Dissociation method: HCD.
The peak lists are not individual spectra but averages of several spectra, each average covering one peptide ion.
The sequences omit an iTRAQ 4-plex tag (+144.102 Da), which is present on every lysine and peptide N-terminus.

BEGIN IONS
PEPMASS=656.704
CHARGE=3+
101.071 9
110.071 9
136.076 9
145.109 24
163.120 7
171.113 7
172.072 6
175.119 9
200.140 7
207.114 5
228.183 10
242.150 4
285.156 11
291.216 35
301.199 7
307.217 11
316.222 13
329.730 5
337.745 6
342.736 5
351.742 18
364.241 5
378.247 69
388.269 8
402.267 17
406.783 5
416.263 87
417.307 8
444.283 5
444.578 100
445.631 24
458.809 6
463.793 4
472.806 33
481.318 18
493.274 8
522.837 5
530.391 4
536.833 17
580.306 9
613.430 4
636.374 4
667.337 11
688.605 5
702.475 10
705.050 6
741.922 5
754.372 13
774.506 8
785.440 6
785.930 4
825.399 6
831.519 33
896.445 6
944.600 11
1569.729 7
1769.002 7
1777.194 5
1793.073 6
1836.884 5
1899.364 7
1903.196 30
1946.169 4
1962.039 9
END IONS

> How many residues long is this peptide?
A total of 15 residues.

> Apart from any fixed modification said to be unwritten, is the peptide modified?
No.

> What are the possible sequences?
  KITAELQAASSSDSK (near certain)

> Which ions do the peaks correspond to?
291.22: y1 +K, 378.25: y2 +S, 493.27: y3 +D, 580.31: y4 +S, 667.34: y5 +S, 754.37: y6 +S, 896.45: y8 +AA, 417.31: b1 +K, 530.39: b2 +I, 316.22: b3^2 +T, 702.48: b4 +A, 351.74: b4^2, 831.52: b5 +E, 416.26: b5^2, 944.60: b6 +L, 472.81: b6^2, 536.83: b7^2 +Q, 613.43: b3-H2O, 307.22: b3-H2O^2, 342.74: b4-H2O^2, 242.15: int. LQ, 101.07: immonium Q, 145.11: intact tag

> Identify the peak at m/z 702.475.
The ion b4 accounts for m/z 702.475: the first 4 residues (KITA), charge 1+.

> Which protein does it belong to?
Beta carbonic anhydrase 2, chloroplastic (BCA2, P42737), residues 105 to 119.

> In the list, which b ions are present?
b1, b2, b3, b4, b5, b6 and b7.